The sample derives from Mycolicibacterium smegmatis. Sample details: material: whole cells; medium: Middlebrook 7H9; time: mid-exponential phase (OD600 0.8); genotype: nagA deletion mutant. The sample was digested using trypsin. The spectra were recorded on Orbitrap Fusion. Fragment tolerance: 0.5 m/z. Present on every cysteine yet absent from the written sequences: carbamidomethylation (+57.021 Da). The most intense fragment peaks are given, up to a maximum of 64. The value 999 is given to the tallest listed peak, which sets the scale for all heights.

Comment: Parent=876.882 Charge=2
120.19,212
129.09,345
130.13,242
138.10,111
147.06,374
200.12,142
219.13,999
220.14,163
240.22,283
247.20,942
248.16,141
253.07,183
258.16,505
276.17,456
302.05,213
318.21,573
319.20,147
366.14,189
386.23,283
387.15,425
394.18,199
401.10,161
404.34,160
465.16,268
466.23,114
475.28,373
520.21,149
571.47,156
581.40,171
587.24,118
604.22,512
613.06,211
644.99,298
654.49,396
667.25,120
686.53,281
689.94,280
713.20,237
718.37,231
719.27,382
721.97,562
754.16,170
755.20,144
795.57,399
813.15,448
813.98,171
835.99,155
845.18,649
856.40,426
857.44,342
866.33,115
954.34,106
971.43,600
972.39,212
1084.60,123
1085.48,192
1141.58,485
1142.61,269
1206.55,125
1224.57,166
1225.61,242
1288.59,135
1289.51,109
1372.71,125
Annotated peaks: immonium F at 120.19; y1-H2O at 129.09; y1 at 147.06; a2 at 219.13; b2 at 247.20; y2-H2O at 258.16; y2 at 276.17; b3 at 318.21; y3-H2O at 386.23; y3 at 404.34; b4 at 465.16; b4 13C at 466.23; y4 at 475.28; y10++ at 571.47; y5-NH3 at 587.24; y5 at 604.22; y11++ at 644.99; y12++ at 718.37; y6 at 719.27; y7 at 856.40; y8 at 971.43; y8 13C at 972.39; y9 at 1084.60; y10 at 1141.58; y10 13C at 1142.61; y11 at 1288.59; y11 13C at 1289.51
Assignment: VFAM(ox)M(ox)GIDHDEAQEK 99%
Mods: oxidation on M4 and oxidation on M5; Molecular formula: C73H113N19O27S2; Explained intensity: 53%; Backbone bonds with an ion: 13 of 14; Protein: Aspartate--tRNA(Asp/Asn) ligase (aspS, A0QWN3); Residues: 499-513; Observed mass: 1751.749 Da